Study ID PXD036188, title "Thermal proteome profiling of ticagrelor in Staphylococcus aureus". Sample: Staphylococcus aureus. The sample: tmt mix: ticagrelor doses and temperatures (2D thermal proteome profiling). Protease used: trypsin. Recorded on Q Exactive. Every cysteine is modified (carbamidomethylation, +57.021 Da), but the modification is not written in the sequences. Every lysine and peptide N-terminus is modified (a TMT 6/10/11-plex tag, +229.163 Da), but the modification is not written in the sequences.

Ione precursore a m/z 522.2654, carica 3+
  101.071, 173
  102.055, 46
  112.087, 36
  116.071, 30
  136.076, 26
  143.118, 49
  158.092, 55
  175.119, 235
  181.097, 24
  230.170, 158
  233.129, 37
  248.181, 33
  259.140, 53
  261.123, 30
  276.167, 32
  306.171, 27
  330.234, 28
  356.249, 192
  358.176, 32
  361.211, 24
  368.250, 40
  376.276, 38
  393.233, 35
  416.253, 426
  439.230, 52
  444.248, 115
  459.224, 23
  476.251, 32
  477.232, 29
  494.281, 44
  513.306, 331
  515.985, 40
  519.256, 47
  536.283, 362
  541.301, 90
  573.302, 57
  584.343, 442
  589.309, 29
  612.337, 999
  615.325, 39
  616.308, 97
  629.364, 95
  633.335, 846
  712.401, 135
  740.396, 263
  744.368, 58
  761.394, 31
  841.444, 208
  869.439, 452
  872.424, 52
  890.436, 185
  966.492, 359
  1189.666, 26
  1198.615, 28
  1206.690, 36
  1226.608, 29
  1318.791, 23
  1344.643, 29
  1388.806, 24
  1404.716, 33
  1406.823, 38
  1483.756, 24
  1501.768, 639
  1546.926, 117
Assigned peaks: 175.119 y_1 +R, 276.167 y_2 +T, 439.230 y_3 +Y, 536.283 y_4 +P, 633.335 y_5 +P, 761.394 y_6 +Q, 361.211 b_1 +M, 158.092 y_1-NH3, 259.140 y_2-NH3, 519.256 y_4-NH3, 615.325 y_5-H2O, 616.308 y_5-NH3, 744.368 y_6-NH3, 872.424 y_7-NH3, 444.248 b_2-CH4SO, 541.301 b_3-CH4SO, 612.337 b_4-CH4SO, 740.396 b_5-CH4SO, 358.176 int PPY, 459.224 int PPYT, 101.071 imm(Q), 112.087 imm(R-NH3), 136.076 imm(Y), 230.170 whole tag
Call: MM[Oxidation]PAQQPPYTR, probability 90% / M[Oxidation]MPAQQPPYTR, probability 5%
The doubt is over which residue is modified.
Elemental formula: C65[13C]4H110N17[15N]O19S2; Theoretical neutral mass: 1563.7741 Da; Cleavages seen: 7 of 10; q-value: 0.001; Neutral mass: 1563.774 Da; Order taken from the database: M2-Q5